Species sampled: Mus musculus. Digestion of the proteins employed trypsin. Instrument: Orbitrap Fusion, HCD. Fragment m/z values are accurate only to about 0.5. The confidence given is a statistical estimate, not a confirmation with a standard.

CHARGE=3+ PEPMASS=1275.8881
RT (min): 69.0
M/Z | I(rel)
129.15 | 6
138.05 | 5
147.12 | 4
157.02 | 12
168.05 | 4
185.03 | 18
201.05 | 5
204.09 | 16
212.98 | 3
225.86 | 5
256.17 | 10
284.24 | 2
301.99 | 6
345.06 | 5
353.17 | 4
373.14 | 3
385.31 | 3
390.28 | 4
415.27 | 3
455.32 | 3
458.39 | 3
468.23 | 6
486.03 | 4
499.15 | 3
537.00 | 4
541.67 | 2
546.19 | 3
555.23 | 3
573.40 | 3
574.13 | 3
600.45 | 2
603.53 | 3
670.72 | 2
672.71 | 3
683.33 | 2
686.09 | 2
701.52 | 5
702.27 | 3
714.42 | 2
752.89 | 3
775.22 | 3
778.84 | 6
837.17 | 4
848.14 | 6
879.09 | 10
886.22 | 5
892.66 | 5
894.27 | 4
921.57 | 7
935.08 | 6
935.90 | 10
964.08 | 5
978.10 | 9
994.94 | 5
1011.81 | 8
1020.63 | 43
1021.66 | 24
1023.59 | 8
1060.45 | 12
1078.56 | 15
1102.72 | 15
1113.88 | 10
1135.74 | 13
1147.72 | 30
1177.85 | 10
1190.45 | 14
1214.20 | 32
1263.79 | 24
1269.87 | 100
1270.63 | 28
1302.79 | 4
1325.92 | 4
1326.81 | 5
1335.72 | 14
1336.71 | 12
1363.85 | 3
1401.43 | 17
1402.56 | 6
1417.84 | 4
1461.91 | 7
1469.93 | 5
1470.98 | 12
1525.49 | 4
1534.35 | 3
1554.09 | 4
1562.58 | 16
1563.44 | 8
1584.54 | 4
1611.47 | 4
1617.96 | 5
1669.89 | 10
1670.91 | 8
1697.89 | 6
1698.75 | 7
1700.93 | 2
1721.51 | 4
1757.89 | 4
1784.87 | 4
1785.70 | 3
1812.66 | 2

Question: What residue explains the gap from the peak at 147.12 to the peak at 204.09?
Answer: gap=56.97; residue=glycine (G); residue mass=57.02

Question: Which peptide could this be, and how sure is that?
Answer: LAAETSQGQHMGTDELDGLLCGETNGKDTESSGCWGK, very high, 99%

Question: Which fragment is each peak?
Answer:
mz,ion
147.12,y1
157.02,a2
185.03,b2
204.09,y2
256.17,b3
373.14,y3-NH3
385.31,b4
390.28,y3
468.23,b5-H2O
555.23,b6-H2O
573.40,b6
683.33,b7-H2O
701.52,b7
778.84,b15(2+)
921.57,b18(2+)
978.10,b19(2+)
1135.74,y22(2+)
1214.20,y35(3+)
1269.87,precursor-H2O(3+)
1470.98,y28(2+)
1669.89,b16
1721.51,y33(2+)
1784.87,b17

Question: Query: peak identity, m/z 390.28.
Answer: m/z 390.28 corresponds to y3, i.e. the last 3 residues (WGK), charge 1+.

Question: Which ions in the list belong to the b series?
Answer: b2, b3, b4, b6, b7, b15, b16, b17, b18 and b19.

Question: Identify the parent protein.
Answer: Catenin delta-2 (Ctnnd2, O35927), residues 772 to 808.

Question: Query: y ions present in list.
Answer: y1, y2, y3, y22, y28, y33 and y35.